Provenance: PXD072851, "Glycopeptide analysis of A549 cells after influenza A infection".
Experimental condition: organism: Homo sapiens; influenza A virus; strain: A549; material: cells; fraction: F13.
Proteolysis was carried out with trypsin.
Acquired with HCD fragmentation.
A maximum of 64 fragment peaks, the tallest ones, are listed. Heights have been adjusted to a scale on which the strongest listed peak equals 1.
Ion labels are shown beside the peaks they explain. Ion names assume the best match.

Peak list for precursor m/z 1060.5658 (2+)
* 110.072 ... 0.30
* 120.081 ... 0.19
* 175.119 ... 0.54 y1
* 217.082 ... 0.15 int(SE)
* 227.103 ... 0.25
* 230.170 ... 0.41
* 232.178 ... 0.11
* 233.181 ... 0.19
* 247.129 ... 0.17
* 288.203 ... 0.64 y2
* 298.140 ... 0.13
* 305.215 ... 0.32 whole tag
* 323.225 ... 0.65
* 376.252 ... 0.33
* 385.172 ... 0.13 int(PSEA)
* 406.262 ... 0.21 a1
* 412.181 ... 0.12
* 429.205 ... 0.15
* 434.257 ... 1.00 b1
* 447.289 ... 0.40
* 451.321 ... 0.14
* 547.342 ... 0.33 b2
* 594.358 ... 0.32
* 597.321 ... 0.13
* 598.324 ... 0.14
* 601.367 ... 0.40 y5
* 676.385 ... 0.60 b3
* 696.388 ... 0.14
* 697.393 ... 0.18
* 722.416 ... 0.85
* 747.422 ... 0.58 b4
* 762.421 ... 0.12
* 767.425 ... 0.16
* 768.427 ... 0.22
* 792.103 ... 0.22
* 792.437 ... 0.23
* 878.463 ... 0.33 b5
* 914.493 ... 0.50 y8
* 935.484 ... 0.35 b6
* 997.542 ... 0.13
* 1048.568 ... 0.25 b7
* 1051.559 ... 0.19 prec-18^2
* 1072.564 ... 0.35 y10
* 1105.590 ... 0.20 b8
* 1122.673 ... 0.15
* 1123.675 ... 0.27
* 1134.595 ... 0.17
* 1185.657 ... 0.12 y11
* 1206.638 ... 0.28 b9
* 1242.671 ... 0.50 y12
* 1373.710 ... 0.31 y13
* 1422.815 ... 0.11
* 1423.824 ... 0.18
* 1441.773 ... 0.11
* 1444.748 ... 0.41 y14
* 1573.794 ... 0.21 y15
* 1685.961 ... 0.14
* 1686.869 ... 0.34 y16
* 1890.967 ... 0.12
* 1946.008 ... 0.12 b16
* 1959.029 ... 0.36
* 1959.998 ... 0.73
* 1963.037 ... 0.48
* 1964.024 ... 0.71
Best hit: [TMTpro]-ELEAMGLGTPSEAIEIR
Estimated confidence: 99%
Competing matches: none found
Chemical formula: C85[13C]7H155N21[15N]2O31S; Intensity explained: 49%; Taxon: Homo sapiens